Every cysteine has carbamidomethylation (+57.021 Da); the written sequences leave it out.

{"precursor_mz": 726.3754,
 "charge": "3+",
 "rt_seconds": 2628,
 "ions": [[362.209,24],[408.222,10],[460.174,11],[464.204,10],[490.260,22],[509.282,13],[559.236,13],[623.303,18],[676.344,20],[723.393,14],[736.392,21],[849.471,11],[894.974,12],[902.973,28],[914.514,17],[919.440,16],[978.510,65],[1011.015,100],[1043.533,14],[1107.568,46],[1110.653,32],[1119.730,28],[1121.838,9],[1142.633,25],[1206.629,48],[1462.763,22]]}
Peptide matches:
- GVSEENVQKVEELIM[Oxidation]DTLK (near certain)
Modified residues: oxidation on M15
Molecular formula: C92H157N23O35S
Matched intensity: 64%
Bonds covered: 9 of 18
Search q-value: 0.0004
Precursor neutral mass: 2176.104 Da
Peak identities:
- y5, 623.303
- y6, 736.392
- y7, 849.471
- y8, 978.510
- y9, 1107.568
- y10, 1206.629
- y12, 1462.763
- y15++, 902.973
- y17++, 1011.015
- y8-CH4SO, 914.514
- y10-CH4SO, 1142.633
- y12-NH3++, 723.393

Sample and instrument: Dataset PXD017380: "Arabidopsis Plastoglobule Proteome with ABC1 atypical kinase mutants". The sample was sourced from Arabidopsis thaliana. Experimental condition: strain: Col-0; time: 2.5 weeks growth; medium: soil, 16 hour photoperiod. The sample was digested using trypsin. Spectra from Q Exactive.